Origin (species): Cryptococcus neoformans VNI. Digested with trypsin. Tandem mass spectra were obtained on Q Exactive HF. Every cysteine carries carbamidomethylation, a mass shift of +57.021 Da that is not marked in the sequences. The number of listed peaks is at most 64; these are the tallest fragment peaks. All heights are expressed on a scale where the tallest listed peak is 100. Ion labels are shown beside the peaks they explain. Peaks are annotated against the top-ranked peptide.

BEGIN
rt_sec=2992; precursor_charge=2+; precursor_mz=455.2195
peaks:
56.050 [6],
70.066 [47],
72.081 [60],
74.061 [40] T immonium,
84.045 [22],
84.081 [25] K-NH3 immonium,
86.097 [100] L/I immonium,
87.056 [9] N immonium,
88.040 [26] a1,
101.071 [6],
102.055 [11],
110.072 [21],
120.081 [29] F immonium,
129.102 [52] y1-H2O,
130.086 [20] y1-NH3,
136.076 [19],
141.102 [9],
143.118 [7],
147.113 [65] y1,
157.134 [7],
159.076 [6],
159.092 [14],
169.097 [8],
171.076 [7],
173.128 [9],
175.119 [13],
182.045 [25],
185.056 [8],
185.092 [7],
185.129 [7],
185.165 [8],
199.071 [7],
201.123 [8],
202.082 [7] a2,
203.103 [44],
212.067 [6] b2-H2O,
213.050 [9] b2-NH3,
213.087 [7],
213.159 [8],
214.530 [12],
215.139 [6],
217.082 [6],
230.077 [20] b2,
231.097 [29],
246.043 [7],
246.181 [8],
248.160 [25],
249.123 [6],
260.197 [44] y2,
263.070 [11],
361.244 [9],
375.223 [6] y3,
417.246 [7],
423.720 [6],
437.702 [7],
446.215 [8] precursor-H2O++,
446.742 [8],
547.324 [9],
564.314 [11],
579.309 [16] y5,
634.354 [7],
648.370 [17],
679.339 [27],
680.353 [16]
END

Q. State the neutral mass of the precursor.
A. 908.424 Da, obtained as 2 × (m/z − 1.00728).

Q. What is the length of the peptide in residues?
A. Number of residues: 8.

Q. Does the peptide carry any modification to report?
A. No reportable modification.

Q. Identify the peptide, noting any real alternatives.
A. {"DNTGFDIK": "95%"}

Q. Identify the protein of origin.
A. D-lactate dehydrogenase (CNAG_02664, J9VHX2), residues 247 to 254.

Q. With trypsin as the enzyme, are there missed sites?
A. Missed sites: 0.

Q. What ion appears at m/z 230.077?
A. Ion b2 is the peak at m/z 230.077: the first 2 residues (DN), charge 1+.

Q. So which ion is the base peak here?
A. The signal at m/z 86.097 is annotated L/I immonium: the immonium ion of leucine or isoleucine.